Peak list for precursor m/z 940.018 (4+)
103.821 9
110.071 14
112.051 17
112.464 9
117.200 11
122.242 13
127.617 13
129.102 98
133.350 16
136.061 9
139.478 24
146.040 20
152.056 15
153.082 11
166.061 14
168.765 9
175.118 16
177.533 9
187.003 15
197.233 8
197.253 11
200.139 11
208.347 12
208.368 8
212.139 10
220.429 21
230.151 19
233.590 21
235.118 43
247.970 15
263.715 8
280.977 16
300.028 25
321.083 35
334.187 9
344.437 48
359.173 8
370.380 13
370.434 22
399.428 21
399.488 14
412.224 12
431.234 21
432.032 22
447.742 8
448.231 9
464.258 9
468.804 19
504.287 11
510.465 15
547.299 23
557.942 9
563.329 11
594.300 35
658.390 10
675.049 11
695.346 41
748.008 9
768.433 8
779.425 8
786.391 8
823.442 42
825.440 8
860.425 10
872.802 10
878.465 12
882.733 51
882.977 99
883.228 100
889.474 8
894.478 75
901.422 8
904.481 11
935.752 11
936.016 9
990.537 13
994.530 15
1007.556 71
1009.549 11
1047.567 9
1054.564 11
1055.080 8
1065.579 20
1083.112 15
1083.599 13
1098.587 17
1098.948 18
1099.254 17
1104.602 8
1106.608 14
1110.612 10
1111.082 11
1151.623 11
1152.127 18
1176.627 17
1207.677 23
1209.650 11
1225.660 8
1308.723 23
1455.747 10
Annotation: imm H = 110.071, y1 = 175.118, b2-18 = 212.139, b2 = 230.151, internal-PHV = 334.187, y8(2+) = 412.224, y5 = 431.234, y9(2+) = 447.742, internal-PHVN = 448.231, b4 = 464.258, y10(2+) = 504.287, internal-PHVNV = 547.299, b5 = 563.329, y6 = 594.300, y7 = 695.346, b23(3+) = 779.425, y8 = 823.442, b16(2+) = 825.440, y35(4+) = 882.733, y35(4+) 13C = 882.977, y35(4+) 13C2 = 883.228, b17(2+) = 889.474, y9 = 894.478, precursor-17(4+) = 935.752, b19(2+) = 990.537, y30(3+) = 994.530, y10 = 1007.556, y32(3+) = 1065.579, y22(2+) = 1083.112, y33(3+) = 1098.587, b11 = 1104.602, y35(3+) = 1176.627, y12 = 1207.677, y13 = 1308.723, b14 = 1455.747
Peptide: TKPHVNVGTIGHVDHGKTTLTAAITTVLAKTYGGAAR [99%]
Bond coverage: 20 of 36
Source protein: Elongation factor Tu (tufA, P0A6N3)
Residues: 9-45
Residues whose order the peaks leave open: T1-K2, P3-H4, N6-V7, G8-G11, H12-D14, L20-A23, T26-V27, G33-A36

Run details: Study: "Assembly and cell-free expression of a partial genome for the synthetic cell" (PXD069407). Proteolysis was carried out with trypsin. Run on Q Exactive.